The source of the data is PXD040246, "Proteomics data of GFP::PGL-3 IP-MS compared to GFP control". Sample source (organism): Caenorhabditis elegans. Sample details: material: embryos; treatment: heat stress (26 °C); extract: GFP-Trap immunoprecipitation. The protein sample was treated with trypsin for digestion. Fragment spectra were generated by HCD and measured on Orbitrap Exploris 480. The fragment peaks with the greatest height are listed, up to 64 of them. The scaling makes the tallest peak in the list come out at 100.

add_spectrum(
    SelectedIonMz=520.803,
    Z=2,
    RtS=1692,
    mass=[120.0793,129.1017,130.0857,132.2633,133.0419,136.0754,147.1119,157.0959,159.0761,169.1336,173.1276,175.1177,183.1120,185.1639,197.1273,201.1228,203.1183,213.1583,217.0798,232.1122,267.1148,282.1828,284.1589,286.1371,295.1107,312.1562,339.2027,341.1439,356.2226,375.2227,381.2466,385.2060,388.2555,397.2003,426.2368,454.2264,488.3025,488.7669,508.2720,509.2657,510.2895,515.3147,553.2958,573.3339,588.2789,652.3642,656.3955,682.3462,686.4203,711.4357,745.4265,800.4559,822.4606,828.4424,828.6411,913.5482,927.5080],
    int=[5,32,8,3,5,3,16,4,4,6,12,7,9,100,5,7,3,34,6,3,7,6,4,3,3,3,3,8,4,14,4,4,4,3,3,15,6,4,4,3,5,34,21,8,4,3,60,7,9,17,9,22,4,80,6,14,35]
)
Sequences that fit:
1. IVGDPALVEK [99%]
Modified residues: none | Intensity explained: 60% | Bond coverage: 6 of 9 | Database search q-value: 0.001 | Source protein: Helicase SKI2W (skih-2, Q19103) | Species: Caenorhabditis elegans | Precursor neutral mass: 1039.591 Da | Order taken from the database: G3-D4, P5-A6, V8-E9
Annotation: 129.1017 is y1-H2O, 130.0857 is y1-NH3, 147.1119 is y1, 157.0959 is int. VG, 185.1639 is a2, 213.1583 is b2, 341.1439 is int. GDPA, 375.2227 is y3, 381.2466 is int. PALV, 385.2060 is b4, 488.3025 is y4, 510.2895 is int. PALVE, 553.2958 is b6, 656.3955 is y6, 828.4424 is y8, 927.5080 is y9